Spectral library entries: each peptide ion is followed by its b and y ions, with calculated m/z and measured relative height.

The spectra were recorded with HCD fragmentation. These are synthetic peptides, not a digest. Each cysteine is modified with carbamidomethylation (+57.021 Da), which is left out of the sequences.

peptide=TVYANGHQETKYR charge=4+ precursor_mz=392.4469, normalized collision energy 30
175.119 52 y1
201.123 38 b2
284.166 18 y4 2+
321.167 5 y7 3+
338.182 40 y2
378.188 5 y9 3+
466.277 45 y3
481.246 52 y7 2+
509.757 38 y8 2+
549.267 12 b5
566.778 70 y9 2+
602.297 100 y10 2+
683.829 10 y11 2+
696.367 60 y5
824.426 60 y6
1018.506 5 y8

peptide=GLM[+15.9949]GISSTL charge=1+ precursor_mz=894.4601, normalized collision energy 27
171.113 2 b2
233.150 2 y2
318.148 34 b3
320.182 2 y3
375.170 64 b4
407.214 5 y4
488.254 100 b5
520.298 5 y5
575.286 53 b6
577.319 13 y6
662.318 21 b7
724.355 21 y7
763.365 20 b8

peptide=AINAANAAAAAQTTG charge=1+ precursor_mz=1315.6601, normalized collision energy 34
185.128 12 b2
278.135 10 y3
299.171 78 b3
370.208 69 b4
441.246 68 b5
477.230 7 y5
555.289 48 b6
626.326 100 b7
697.363 55 b8
768.400 65 b9
839.437 32 b10

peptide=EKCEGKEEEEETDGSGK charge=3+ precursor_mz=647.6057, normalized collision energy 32
147.113 9 y1
204.134 17 y2
258.145 5 b2
291.166 7 y3
348.188 48 y4
418.175 12 b3
431.192 2 b7 2+
463.215 20 y5
476.199 2 y9 2+
495.713 4 b8 2+
547.218 4 b4
560.235 6 b9 2+
564.262 43 y6
604.240 8 b5
624.756 5 b10 2+
669.289 7 y12 2+
689.277 10 b11 2+
693.305 38 y7
697.799 34 y13 2+
732.334 4 b6
762.321 22 y14 2+
797.315 5 b13 2+
822.348 37 y8
842.336 100 y15 2+
906.384 3 y16 2+
951.390 26 y9
1080.433 19 y10
1119.462 2 b9
1209.475 17 y11
1248.505 2 b10
1377.547 2 b11
1394.592 5 y13
1478.595 2 b12

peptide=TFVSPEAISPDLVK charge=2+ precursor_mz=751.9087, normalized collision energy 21
147.113 3 y1
246.181 1 y2
249.123 59 b2
348.192 36 b3
435.224 44 b4
534.800 52 y10 2+
571.345 11 y5
578.316 34 y11 2+
627.851 16 y12 2+
658.377 33 y6
661.319 2 b6
701.385 2 y13 2+
732.356 7 b7
771.461 13 y7
842.498 7 y8
845.440 18 b8
932.472 5 b9
971.541 5 y9
1068.594 100 y10
1155.626 57 y11
1254.694 26 y12
1356.705 1 b13

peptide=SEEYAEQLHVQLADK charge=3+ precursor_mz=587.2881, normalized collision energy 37
147.113 51 y1
217.082 100 b2
262.140 42 y2
333.177 27 y3
346.124 22 b3
405.727 20 y7 2+
446.261 20 y4
574.320 13 y5
626.338 22 y11 2+
673.388 18 y6
810.447 42 y7
923.531 19 y8
1180.632 9 y10
1251.669 9 y11

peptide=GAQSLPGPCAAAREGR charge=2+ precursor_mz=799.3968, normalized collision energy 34
129.066 7 b2
175.119 9 y1
232.140 25 y2
257.124 16 b3
344.156 34 b4
361.183 5 y3
457.241 6 b5
494.243 8 y9 2+
522.754 2 y10 2+
571.280 100 y11 2+
588.321 2 y5
619.309 4 b13 2+
627.822 14 y12 2+
671.338 11 y13 2+
730.395 3 y7
735.368 9 y14 2+
770.886 2 y15 2+
987.479 4 y9
1010.472 2 b11
1044.500 7 y10
1081.510 22 b12
1141.553 56 y11
1237.611 9 b13
1254.637 3 y12
1341.669 4 y13
1366.653 9 b14
1423.675 5 b15

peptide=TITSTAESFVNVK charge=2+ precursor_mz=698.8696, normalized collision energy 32
147.113 19 y1
215.139 99 b2
246.181 10 y2
316.187 23 b3
360.224 44 y3
447.240 2 y8 2+
459.293 26 y4
606.361 20 y5
693.393 48 y6
704.346 2 b7
791.378 2 b8
822.436 51 y7
893.473 57 y8
994.520 38 y9
1037.515 3 b10
1081.552 44 y10
1182.600 100 y11

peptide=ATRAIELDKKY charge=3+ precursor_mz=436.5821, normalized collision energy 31
165.100 3 b3 2+
173.092 7 b2
182.081 22 y1
200.619 6 b4 2+
219.639 11 y3 2+
257.161 6 b5 2+
277.153 8 y4 2+
310.176 55 y2
321.682 11 b6 2+
329.193 22 b3
333.695 32 y5 2+
378.224 1 b7 2+
398.216 8 y6 2+
400.230 55 b4
438.271 41 y3
490.277 3 y8 2+
513.314 80 b5
553.298 51 y4
563.833 16 b10 2+
568.327 6 y9 2+
618.851 19 y10 2+
642.357 100 b6
666.382 29 y5
755.441 7 b7
795.425 16 y6
870.468 23 b8
998.563 7 b9

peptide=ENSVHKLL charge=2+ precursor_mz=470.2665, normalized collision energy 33
132.102 71 y1
244.093 30 b2
245.186 50 y2
255.674 13 y4 2+
305.208 7 y5 2+
331.125 19 b3
348.724 15 y6 2+
373.281 80 y3
404.719 27 b7 2+
405.745 15 y7 2+
510.340 100 y4
567.252 20 b5
609.408 15 y5
695.347 40 b6
696.440 31 y6
808.431 33 b7
810.483 10 y7

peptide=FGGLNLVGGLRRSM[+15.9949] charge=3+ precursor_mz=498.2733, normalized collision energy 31
205.097 14 b2
262.119 12 b3
396.711 3 y7 2+
446.245 10 y8 2+
502.787 9 y9 2+
559.809 35 y10 2+
565.287 1 y4
616.351 9 y11 2+
644.861 46 y12 2+
673.372 100 y13 2+
678.372 1 y5